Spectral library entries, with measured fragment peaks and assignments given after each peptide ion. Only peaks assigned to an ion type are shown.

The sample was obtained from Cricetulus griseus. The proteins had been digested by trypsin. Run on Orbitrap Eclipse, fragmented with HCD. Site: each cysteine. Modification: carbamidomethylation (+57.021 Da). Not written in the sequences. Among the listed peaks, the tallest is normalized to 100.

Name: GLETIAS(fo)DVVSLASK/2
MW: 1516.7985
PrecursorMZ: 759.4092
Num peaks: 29
129.102 10 y1-H2O
143.118 23 a2
147.113 7 y1
171.113 29 b2
187.144 11 TI-CO internal
197.129 5 TI-H2O internal
201.124 6 SL internal
213.087 8 ET-H2O internal
215.139 7 TI internal
231.098 10 ET internal
234.145 7 y2
243.134 5 LE internal
300.156 13 b3
305.182 10 y3
383.194 26 b4-H2O
401.204 20 b4
418.268 5 y4
496.277 16 b5-H2O
505.299 18 y5
567.316 5 b6-H2O
604.368 11 y6
682.341 6 b7-H2O
703.436 5 y7
750.401 5 parent-H2O²⁺
818.462 8 y8
933.490 34 y9
1004.528 100 y10
1117.612 29 y11
1218.658 24 y12
Conf.: 0.90

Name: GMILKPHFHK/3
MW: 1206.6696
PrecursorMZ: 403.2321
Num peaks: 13
110.071 27 imm H
120.081 33 imm F
129.102 100 y1-H2O
130.086 19 y1-NH3
147.113 24 y1
161.075 16 a2
189.069 7 b2
397.227 5 y6²⁺
431.240 6 y3
453.769 7 y7²⁺
510.311 7 y8²⁺
665.351 38 y5
793.446 7 y6
Conf.: 0.99